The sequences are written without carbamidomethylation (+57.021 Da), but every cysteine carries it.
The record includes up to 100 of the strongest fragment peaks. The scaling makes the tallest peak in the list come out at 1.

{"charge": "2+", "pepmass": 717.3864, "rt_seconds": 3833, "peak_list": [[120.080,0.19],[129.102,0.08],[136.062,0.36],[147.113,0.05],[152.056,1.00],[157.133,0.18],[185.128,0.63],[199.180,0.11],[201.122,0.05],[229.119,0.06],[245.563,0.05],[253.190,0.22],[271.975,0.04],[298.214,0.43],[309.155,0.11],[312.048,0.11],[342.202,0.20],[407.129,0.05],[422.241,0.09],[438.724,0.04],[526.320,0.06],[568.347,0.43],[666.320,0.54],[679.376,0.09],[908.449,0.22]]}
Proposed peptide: IAILDIEPQT(+79.97)LK
Confidence: good, 90%
Other contenders: none in contention
Elemental formula: C62H109N14O22P | Calculated monoisotopic mass: 1432.7578 Da | Precursor mass error: +0.3 ppm | Explained intensity: 55% | Organism: Homo sapiens | Precursor neutral mass: 1432.758 Da
Annotated peaks:
| m/z | ion |
|---|---|
| 129.102 | y1-H2O |
| 147.113 | y1 |
| 157.133 | a2 |
| 185.128 | b2 |
| 201.122 | internal LD-CO |
| 229.119 | internal LD |
| 298.214 | b3 |
| 342.202 | internal ILD |
| 407.129 | internal PQT(+79.97) |
| 526.320 | b5 |
| 568.347 | y5-H3PO4 |
| 666.320 | y5 |
| 908.449 | y7 |

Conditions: The sample derives from Homo sapiens. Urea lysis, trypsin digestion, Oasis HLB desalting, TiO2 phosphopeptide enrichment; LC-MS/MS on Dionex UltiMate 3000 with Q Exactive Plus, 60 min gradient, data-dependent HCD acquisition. The proteins were cleaved with trypsin. Instrument for these spectra: Q Exactive Plus.